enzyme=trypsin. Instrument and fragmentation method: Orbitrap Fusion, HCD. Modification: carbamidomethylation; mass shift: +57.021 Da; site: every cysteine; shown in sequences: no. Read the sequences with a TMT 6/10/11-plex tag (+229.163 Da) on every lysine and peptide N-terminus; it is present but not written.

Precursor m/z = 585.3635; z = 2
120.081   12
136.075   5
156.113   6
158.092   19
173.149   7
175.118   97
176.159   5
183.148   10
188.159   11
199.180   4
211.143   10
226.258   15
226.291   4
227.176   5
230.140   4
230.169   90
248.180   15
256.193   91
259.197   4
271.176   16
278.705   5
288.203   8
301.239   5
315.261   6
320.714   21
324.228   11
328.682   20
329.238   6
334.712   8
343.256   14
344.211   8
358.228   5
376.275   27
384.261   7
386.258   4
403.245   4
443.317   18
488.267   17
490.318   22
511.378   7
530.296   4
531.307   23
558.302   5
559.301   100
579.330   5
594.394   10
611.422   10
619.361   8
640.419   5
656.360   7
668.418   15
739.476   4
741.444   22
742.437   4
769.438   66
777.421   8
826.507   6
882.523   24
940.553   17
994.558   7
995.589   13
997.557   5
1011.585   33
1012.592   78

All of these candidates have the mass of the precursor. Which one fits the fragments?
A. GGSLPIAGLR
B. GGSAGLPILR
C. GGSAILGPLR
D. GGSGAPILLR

D fits best.

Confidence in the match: 99%
Matched peaks: y1+ at 175.118; y2+ at 288.203; y5+ at 611.422; y7+ at 739.476; y8+ at 826.507; b2+ at 344.211; b4+ at 488.267; b5+ at 559.301; b6+ at 656.360; b7+ at 769.438; b8+ at 882.523; b9+ at 995.589; y1-NH3+ at 158.092; y2-NH3+ at 271.176; y3-NH3+ at 384.261; y5-NH3+ at 594.394; a1+ at 259.197; a3+ at 403.245; a5+ at 531.307; a7+ at 741.444; PIL internal at 324.228; tag ion at 230.169